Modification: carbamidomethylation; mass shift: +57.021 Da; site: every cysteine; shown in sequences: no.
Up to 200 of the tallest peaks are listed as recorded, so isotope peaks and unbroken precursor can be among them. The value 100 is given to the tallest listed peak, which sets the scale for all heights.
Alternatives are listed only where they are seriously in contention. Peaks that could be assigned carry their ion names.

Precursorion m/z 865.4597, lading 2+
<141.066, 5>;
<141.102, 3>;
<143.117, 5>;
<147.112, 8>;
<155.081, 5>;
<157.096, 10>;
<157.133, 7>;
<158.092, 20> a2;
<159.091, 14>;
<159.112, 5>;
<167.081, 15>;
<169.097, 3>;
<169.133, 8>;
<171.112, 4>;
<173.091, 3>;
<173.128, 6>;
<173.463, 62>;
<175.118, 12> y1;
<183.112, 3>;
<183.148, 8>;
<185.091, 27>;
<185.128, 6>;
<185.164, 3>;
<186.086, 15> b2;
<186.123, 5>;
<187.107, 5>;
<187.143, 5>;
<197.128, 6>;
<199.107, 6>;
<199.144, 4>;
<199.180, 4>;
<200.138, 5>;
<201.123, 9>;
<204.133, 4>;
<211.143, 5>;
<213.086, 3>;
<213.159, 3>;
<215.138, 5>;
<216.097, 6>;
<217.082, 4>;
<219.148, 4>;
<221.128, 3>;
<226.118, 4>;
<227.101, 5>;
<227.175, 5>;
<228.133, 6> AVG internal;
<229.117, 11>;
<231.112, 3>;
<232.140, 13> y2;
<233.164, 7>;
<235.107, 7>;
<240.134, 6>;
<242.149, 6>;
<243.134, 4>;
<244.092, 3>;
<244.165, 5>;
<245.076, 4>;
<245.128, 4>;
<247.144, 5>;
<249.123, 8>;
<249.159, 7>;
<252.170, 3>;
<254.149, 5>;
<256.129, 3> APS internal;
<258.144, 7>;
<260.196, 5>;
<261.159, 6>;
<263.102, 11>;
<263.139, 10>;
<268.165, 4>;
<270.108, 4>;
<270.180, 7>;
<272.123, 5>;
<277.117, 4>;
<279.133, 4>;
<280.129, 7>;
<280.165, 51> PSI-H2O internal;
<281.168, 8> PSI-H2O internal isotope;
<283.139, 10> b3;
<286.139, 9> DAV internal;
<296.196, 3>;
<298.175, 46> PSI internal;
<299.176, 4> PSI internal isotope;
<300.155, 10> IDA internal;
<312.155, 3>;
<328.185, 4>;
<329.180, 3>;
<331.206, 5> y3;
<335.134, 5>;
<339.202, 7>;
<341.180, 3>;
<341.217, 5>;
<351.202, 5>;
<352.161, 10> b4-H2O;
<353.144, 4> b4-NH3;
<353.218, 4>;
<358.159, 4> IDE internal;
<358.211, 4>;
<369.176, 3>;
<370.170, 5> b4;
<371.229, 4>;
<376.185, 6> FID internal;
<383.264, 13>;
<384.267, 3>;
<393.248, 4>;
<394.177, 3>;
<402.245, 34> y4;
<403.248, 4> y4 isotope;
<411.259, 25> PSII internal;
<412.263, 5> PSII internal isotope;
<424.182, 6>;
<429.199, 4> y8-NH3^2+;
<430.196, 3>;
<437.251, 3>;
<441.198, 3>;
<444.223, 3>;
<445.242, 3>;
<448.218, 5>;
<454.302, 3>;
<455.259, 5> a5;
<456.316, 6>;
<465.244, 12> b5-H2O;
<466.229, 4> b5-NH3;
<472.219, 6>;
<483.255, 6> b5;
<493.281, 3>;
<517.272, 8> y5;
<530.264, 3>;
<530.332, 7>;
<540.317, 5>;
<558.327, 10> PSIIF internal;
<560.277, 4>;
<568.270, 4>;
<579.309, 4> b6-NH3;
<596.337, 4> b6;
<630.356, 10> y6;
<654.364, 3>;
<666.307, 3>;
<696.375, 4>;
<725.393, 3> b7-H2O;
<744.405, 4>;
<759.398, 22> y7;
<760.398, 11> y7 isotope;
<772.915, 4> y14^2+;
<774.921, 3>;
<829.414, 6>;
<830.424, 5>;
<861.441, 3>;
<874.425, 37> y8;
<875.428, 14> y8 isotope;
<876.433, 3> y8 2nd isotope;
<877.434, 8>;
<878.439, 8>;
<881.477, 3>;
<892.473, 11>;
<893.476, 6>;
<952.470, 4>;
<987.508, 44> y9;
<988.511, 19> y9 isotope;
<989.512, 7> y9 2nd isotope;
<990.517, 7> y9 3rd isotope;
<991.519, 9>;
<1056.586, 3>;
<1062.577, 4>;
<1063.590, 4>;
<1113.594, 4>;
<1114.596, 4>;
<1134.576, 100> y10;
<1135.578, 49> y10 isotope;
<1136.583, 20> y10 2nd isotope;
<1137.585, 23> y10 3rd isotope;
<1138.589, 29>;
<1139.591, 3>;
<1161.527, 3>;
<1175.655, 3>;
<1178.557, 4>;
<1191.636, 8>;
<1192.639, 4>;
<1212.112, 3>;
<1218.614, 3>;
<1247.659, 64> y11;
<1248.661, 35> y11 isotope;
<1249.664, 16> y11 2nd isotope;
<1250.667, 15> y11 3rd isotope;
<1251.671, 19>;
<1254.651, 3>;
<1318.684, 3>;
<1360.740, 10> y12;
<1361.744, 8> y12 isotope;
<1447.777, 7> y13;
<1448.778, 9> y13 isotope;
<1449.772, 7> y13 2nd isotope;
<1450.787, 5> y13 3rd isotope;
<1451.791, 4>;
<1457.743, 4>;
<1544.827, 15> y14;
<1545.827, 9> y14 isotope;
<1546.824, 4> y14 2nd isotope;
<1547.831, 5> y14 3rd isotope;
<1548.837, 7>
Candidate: NAPSIIFIDEIDAVGR, secure
Modified residues: none
Precursor error: +0.1 ppm
Bond coverage: 14 of 15
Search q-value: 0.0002
Residues the ladder does not order: N1-A2

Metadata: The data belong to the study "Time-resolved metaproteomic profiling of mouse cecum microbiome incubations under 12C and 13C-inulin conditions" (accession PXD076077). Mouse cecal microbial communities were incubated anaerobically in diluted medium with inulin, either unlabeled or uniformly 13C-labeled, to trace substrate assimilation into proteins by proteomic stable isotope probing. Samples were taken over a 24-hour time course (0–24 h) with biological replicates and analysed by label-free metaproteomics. Protein digestion was performed with trypsin. Spectra from Orbitrap Fusion, fragmentation method HCD.